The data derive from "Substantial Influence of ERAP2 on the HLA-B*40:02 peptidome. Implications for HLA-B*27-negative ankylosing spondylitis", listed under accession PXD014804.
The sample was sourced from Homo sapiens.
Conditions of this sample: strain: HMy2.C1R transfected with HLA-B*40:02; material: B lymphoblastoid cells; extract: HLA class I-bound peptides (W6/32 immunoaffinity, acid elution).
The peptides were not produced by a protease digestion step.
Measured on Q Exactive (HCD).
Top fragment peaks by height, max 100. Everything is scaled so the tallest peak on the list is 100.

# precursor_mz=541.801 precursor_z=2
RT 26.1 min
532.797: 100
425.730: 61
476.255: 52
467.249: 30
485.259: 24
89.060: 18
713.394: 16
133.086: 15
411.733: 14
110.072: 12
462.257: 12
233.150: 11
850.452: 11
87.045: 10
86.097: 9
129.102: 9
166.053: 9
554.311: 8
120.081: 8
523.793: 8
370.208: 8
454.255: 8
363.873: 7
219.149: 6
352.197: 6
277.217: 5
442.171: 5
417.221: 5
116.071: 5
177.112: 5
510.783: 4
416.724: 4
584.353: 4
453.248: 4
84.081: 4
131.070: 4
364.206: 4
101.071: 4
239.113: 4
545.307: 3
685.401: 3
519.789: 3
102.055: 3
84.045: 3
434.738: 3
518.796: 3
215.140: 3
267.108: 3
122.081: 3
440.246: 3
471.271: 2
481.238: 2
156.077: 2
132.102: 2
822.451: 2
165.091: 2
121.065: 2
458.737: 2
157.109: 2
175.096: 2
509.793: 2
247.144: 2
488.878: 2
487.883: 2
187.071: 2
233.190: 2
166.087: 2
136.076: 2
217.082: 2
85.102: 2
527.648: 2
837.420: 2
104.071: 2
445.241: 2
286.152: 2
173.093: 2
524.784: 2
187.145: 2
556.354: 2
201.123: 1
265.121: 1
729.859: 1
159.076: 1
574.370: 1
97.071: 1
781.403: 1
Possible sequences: {"REGKLEHTL": "high, 99%"}
Elemental formula: C46H79N15O15
Theoretical neutral mass: 1081.5880 Da
Share of listed intensity explained: 58%
Cleavages seen: 6 of 8
Protein match: Calcium-transporting ATPase type 2C member 1 (ATP2C1, P98194)
Residues: 143-151
Order not fixed by the main ion series: R1-E2, G3-K4
Identified fragments: y1 = 132.102, y2 = 233.150, y3 = 370.208, b2 = 286.152, b4 = 471.271, b5 = 584.353, b6 = 713.394, b7 = 850.452, b7++ = 425.730, b8++ = 476.255, y2-H2O = 215.140, y3-H2O = 352.197, y4-H2O = 481.238, b7-H2O++ = 416.724, b7-NH3++ = 417.221, b8-H2O++ = 467.249, a5 = 556.354, a6 = 685.401, precursor-H2O++ = 532.797, int(EG-CO) = 159.076, int(EG) = 187.071, int(HT) = 239.113, int(EH) = 267.108, Imm-E-H2O = 84.045, Imm-K-NH3 = 84.081, Imm-L/I = 86.097, Imm-E = 102.055, Imm-H = 110.072